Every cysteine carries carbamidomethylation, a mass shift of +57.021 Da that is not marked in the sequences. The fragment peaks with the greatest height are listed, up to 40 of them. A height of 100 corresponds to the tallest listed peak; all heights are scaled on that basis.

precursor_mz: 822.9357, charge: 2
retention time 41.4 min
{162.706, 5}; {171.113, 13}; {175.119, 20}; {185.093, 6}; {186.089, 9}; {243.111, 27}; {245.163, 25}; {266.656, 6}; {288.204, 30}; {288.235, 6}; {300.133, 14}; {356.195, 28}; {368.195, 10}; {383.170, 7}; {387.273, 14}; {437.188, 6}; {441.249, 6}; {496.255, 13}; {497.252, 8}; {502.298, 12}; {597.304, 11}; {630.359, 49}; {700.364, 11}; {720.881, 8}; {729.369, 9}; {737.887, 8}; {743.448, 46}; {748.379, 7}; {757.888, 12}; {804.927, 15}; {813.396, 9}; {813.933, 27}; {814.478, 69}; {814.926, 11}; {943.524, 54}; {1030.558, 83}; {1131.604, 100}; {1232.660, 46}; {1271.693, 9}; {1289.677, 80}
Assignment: IGGQGTTSEAIQDVIR
Confidence: 99%
Molecular formula: C68H117N21O26; Calculated mass: 1643.8479 Da; Protein's organism: Homo sapiens
Assigned peaks:
| m/z | ion |
|---|---|
| 175.119 | y1 |
| 288.204 | y2 |
| 387.273 | y3 |
| 502.298 | y4 |
| 630.359 | y5 |
| 743.448 | y6 |
| 814.478 | y7 |
| 943.524 | y8 |
| 1030.558 | y9 |
| 1131.604 | y10 |
| 1232.660 | y11 |
| 1289.677 | y12 |
| 737.887 | y14++ |
| 171.113 | b2 |
| 356.195 | b4 |
| 700.364 | y13-H2O++ |
| 729.369 | y14-NH3++ |
| 757.888 | y15-NH3++ |
| 496.255 | b6-H2O |
| 597.304 | b7-H2O |
| 813.933 | precursor-H2O++ |
| 186.089 | internal GQ |
| 243.111 | internal GGQ |
| 300.133 | internal GGQG |

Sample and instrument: Species sampled: Homo sapiens. For these spectra the fragmentation method was HCD.